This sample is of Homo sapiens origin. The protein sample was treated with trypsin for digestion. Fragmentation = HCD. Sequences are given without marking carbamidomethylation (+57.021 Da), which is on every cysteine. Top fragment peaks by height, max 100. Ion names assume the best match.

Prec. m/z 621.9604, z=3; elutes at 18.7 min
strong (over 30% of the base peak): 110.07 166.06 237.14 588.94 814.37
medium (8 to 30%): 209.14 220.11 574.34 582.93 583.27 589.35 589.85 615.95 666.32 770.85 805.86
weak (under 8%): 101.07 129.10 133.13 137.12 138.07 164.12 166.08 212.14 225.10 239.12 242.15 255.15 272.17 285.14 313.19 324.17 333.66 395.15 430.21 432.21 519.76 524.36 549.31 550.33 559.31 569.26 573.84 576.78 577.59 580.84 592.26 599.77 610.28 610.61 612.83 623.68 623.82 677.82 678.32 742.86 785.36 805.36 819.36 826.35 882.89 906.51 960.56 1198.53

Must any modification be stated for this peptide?
Modifications to report: none.

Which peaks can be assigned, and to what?
272.17  y_2 +PR
432.21  y_3 +C
569.26  y_4 +H
285.14  y_4^2
826.35  y_6 +CP
677.82  y_10^2
770.85  y_12^2 +GE
814.37  y_13^2 +S
882.89  y_14^2 +H
588.94  y_14^3
237.14  b_2 +VH
324.17  b_3 +S
666.32  b_6 +GER
333.66  b_6^2
519.76  b_9^2 +PFQ
1198.53  b_10 +C
599.77  b_10^2
255.15  y_2-17
805.36  y_13-18^2
805.86  y_13-17^2
209.14  a_2
615.95  precursor-18^3
225.10  HS internal
395.15  CPH internal
430.21  SGER internal
101.07  immonium Q
110.07  immonium H

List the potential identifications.
#1 VHSGERPFQCPHCPR | 99%